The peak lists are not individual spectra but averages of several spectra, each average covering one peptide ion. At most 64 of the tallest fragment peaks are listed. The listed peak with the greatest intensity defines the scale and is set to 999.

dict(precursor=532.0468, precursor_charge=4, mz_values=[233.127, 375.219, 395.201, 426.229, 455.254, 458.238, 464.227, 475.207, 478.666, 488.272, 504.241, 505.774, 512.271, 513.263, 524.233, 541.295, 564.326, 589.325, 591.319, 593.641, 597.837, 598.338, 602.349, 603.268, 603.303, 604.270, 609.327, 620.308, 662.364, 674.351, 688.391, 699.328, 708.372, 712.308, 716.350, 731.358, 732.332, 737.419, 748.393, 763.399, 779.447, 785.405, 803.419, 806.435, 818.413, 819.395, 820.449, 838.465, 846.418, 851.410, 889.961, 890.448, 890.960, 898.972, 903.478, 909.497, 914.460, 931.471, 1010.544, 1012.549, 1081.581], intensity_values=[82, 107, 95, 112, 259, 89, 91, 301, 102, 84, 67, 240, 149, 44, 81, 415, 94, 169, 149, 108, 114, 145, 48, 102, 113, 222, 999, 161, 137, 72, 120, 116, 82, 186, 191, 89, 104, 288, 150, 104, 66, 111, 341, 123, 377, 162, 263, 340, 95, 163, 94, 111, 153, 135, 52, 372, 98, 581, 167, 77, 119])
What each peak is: 375.219 -> y3, 455.254 -> y8^2, 475.207 -> int PYVD, 488.272 -> int KPYV, 505.774 -> y9^2, 512.271 -> y4, 541.295 -> y10^2, 589.325 -> b5, 591.319 -> y5-H2O, 597.837 -> y11^2, 598.338 -> y11^2 M+1, 603.268 -> int PYVDQ, 609.327 -> y5, 688.391 -> b6, 716.350 -> int PYVDQI, 737.419 -> y6, 785.405 -> b7-H2O, 803.419 -> b7, 820.449 -> y7-H2O, 838.465 -> y7, 889.961 -> y16-H2O^2, 890.448 -> y16-NH3^2, 890.960 -> y16-NH3^2 M+1, 898.972 -> y16^2, 903.478 -> a8, 909.497 -> y8, 931.471 -> b8, 1010.544 -> y9, 1081.581 -> y10
Candidate peptides:
1) LSKPYVDQIATATKPHVEK - confident
Formula: C96H157N25O29
Calculated mass: 2124.1579 Da
Matched intensity: 64%

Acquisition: The sample under study is from Zea mays. Precursors were fragmented using CID.